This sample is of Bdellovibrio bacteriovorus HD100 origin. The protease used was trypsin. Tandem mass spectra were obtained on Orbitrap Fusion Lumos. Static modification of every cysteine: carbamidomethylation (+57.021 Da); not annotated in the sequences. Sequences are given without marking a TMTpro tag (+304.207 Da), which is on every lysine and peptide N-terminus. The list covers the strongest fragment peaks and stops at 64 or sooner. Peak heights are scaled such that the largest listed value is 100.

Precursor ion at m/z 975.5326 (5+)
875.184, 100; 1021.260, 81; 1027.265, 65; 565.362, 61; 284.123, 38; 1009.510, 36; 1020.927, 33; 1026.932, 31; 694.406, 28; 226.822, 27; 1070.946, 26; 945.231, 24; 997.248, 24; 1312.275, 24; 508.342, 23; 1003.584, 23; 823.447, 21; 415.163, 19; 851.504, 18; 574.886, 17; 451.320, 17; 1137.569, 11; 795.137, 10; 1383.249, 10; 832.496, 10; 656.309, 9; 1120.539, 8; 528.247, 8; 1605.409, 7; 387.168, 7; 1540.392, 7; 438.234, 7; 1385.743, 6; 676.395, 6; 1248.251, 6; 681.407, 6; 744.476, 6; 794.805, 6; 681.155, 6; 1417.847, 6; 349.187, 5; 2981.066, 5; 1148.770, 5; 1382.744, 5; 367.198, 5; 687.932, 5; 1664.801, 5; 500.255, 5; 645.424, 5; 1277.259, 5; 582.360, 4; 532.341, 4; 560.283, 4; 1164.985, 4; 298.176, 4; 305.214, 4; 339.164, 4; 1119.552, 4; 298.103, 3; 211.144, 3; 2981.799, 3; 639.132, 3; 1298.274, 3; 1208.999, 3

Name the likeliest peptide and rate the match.
NLLAKPELGPIRPGSETLGAPISSAMPADMLQGEEEGGK
Match confidence: 0.99

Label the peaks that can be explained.
875.184 (b20+++) | 1027.265 (b25+++ M+1) | 565.362 (y3) | 284.123 (internal PAD) | 1009.510 (y7) | 1026.932 (b25+++) | 694.406 (y4) | 945.231 (b22+++) | 1312.275 (b20++) | 508.342 (y2) | 823.447 (y5) | 415.163 (internal MPAD) | 851.504 (b19+++) | 574.886 (b5++) | 451.320 (y1) | 1137.569 (y8) | 795.137 (b17+++ M+1) | 832.496 (b18+++) | 656.309 (internal PADMLQ) | 1120.539 (y8-NH3) | 528.247 (internal PADML) | 1605.409 (b26++) | 387.168 (internal SAMP) | 676.395 (y4-H2O) | 1248.251 (b18++) | 744.476 (b8++) | 794.805 (b17+++) | 1148.770 (b5) | 687.932 (b7++) | 1664.801 (y13) | 645.424 (b3) | 532.341 (b2) | 560.283 (y8-H2O++) | 1164.985 (b29+++) | 298.176 (internal PIS) | 305.214 (intact tag) | 1119.552 (y8-H2O) | 211.144 (internal PI)

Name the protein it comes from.
Uncharacterized protein (Bd1079, Q6MNZ3), residues 171 to 209.